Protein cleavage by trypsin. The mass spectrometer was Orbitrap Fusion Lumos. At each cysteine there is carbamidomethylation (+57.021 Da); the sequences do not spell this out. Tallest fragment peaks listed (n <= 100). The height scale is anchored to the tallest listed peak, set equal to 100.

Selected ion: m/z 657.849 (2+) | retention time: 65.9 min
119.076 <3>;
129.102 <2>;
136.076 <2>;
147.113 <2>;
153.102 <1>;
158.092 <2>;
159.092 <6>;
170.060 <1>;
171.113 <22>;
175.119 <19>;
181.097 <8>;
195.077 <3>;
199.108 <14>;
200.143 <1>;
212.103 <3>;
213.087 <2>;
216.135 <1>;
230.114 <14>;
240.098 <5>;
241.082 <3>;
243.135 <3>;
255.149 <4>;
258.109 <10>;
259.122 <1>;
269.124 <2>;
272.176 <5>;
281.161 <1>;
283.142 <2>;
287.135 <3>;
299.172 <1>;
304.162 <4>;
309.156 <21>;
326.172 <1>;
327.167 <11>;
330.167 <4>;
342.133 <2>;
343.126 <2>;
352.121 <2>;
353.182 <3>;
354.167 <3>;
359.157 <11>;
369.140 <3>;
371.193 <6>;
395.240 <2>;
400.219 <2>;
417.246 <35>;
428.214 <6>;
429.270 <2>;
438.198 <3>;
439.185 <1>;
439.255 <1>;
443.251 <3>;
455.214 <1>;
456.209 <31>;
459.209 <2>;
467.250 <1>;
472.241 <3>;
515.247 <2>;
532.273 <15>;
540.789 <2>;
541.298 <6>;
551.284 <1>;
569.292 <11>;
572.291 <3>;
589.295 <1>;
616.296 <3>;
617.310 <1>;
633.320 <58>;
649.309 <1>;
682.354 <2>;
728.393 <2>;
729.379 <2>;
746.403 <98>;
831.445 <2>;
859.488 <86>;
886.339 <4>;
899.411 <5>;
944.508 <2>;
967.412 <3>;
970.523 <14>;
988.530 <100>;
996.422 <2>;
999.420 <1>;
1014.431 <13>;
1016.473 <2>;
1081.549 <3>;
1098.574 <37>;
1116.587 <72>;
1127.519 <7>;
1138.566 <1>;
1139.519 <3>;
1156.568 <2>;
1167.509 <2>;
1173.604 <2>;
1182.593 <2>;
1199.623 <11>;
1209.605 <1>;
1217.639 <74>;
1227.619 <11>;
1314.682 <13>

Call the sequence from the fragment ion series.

A neutral mass of 1313.683 Da follows from the precursor at m/z 657.849 with charge 2+.

For the y series, read from the C-terminus and start from water plus a proton (19.018):
y1 175.119: +156.101 = R
y2 304.162: +129.043 = E
y3 417.246: +113.084 = L/I
y4 532.273: +115.027 = D
y5 633.320: +101.047 = T
y6 746.403: +113.083 = L/I
y7 859.488: +113.085 = L/I
y8 988.530: +129.042 = E
y9 1116.587: +128.057 = Q
y10 1217.639: +101.052 = T
Final y -> MH+: 97.05 = P

b series, reading in from the N-terminus, initial value a proton (1.007):
b2 199.108: +198.101 = a gap that may be P + T (this step gives no order)
b3 327.167: +128.059 = Q
b4 456.209: +129.042 = E
b5 569.292: +113.083 = L/I

The spectrum is assigned to PTQEIITDIER, calculated mass 1313.683 Da. Note that the steps do not separate L from I.

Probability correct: 99%
Marked peaks:
ion	m/z
y8	988.530
y6	746.403
y7	859.488
y10	1217.639
y9	1116.587
y5	633.320
y9-18	1098.574
y3	417.246
b4	456.209
a2	171.113
b3-18	309.156
y1	175.119
y4	532.273
internal-TQ	230.114
y8-18	970.523
b2	199.108
precursor	1314.682
b3	327.167
y10-18	1199.623
b5	569.292
internal-TQE	359.157
internal-QE	258.109
b2-18	181.097
a4	428.214
a5	541.298
internal-QEI	371.193
internal-QE-18	240.098
y2	304.162
internal-ITD	330.167
y2-17	287.135
internal-TQEI	472.241
internal-TQ-18	212.103
internal-IITD	443.251
b4-18	438.198
internal-QEI-18	353.182
internal-EI	243.135
y5-17	616.296
y3-17	400.219
y6-18	728.393
y4-17	515.247
y6-17	729.379
internal-TDIE	459.209
y1-17	158.092
b4-17	439.185
a3	299.172
b5-18	551.284